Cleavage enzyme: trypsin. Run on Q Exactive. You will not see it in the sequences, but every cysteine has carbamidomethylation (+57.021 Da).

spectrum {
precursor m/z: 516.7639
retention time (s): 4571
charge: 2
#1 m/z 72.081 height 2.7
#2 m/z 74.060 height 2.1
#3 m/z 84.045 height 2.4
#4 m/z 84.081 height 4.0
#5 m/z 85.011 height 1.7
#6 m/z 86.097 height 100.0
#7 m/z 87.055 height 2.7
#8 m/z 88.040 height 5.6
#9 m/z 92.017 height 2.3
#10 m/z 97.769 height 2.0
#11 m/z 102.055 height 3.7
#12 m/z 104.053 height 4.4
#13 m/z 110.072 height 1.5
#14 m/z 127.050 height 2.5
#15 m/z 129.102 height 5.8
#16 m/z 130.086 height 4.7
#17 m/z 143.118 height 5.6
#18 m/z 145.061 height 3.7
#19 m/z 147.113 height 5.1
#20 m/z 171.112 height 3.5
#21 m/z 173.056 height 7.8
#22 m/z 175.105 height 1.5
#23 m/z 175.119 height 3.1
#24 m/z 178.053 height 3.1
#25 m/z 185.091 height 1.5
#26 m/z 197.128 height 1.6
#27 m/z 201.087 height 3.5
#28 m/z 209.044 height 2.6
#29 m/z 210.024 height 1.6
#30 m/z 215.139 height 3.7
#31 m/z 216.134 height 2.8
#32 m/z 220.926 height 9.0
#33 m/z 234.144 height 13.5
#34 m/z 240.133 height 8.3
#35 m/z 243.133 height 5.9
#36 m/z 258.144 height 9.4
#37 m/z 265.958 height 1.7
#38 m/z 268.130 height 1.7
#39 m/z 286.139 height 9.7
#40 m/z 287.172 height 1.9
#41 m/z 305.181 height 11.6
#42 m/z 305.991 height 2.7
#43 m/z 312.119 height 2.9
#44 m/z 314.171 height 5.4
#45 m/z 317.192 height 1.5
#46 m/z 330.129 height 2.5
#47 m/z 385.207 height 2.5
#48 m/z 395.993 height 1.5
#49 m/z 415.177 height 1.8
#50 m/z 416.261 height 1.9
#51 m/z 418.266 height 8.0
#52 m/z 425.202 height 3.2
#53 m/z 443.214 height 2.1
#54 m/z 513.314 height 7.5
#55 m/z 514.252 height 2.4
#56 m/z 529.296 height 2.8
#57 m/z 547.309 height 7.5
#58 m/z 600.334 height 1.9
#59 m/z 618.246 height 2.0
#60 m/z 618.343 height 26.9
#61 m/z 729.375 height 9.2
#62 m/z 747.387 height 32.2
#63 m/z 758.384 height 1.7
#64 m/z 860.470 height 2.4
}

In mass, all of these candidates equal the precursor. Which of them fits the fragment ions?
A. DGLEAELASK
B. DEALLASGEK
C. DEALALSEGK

The answer is A, DGLEAELASK. For the b and y ions, the match counts are 11 for A, 1 for B and 1 for C.

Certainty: 99%
Assignments: 84.045 = imm. E-H2O, 84.081 = imm. K-NH3, 86.097 = imm. L/I, 88.040 = a(1)+, 102.055 = imm. E, 129.102 = y(1)-H2O+, 130.086 = y(1)-NH3+, 143.118 = internal-GL-CO, 145.061 = a(2)+, 147.113 = y(1)+, 171.112 = internal-GL, 173.056 = b(2)+, 201.087 = internal-EA, 215.139 = internal-LE-CO, 216.134 = y(2)-H2O+, 234.144 = y(2)+, 243.133 = internal-LE, 258.144 = a(3)+, 268.130 = b(3)-H2O+, 286.139 = b(3)+, 287.172 = y(3)-H2O+, 305.181 = y(3)+, 312.119 = internal-EAE-H2O, 314.171 = internal-LEA, 330.129 = internal-EAE, 385.207 = internal-AELA, 415.177 = b(4)+, 418.266 = y(4)+, 443.214 = internal-LEAE, 529.296 = y(5)-H2O+, 547.309 = y(5)+, 600.334 = y(6)-H2O+, 618.343 = y(6)+, 729.375 = y(7)-H2O+, 747.387 = y(7)+, 860.470 = y(8)+